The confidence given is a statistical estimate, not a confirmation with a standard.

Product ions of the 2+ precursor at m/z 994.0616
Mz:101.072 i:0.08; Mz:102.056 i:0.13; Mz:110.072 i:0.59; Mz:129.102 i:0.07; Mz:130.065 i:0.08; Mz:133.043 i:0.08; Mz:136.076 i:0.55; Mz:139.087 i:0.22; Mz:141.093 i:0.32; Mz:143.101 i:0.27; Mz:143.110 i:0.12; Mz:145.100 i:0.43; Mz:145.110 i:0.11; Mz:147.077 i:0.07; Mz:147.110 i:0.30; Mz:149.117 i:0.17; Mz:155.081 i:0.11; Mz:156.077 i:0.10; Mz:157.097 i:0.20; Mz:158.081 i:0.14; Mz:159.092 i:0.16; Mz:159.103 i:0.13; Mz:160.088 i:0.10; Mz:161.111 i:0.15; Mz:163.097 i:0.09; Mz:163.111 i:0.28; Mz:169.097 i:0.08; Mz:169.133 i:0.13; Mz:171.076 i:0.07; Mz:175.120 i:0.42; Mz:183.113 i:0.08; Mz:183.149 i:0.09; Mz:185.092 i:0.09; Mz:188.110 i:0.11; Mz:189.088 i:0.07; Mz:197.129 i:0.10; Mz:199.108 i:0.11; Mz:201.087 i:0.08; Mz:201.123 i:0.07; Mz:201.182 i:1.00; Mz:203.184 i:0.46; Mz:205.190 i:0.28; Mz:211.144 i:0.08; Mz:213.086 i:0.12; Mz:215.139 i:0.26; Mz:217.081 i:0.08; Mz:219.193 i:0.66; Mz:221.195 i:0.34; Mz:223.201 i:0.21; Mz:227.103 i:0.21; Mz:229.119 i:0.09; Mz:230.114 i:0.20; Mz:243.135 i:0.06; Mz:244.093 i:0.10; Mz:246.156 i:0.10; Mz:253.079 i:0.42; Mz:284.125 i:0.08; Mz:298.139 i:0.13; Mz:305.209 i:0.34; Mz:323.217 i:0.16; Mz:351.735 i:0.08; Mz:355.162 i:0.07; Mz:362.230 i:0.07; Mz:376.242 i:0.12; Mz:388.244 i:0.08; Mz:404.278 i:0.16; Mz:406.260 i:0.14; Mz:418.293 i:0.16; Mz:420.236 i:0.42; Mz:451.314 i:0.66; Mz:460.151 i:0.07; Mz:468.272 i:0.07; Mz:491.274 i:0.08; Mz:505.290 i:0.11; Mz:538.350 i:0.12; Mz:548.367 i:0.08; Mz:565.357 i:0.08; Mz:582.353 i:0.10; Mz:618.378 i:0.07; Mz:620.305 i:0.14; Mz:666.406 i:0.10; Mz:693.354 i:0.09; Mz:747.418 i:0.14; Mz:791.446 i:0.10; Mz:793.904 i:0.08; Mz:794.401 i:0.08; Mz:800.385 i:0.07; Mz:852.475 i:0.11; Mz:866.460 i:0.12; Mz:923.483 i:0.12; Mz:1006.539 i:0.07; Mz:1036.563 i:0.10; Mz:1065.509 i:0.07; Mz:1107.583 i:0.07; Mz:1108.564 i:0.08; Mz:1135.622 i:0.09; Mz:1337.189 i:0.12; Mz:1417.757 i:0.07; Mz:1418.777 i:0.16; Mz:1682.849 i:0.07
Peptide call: (+304.21)-TITMDGLVWGASK(+304.21)
Confidence: 90%
Chemical formula: C75[13C]14H147N21[15N]2O25S; Monoisotopic mass: 1986.1070 Da; Precursor error: +0.9 ppm; Cleavages seen: 8 of 12; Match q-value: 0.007; Protein: Elongation factor 1-beta (C7M84_016369, A0A3R7Q0U5); Organism: Penaeus vannamei; Observed mass: 1986.109 Da
Fragment ions: 159.092 is imm. W, 406.260 is b1+, 451.314 is y1+, 538.350 is y2+, 666.406 is y4+, 791.446 is y12++, 852.475 is y5+, 866.460 is b5+, 923.483 is b6+, 1036.563 is b7+, 1135.622 is b8+

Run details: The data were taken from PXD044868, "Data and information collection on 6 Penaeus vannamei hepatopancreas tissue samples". Organism(s): Penaeus vannamei. Enzyme: trypsin. Spectrometer: Q Exactive HF.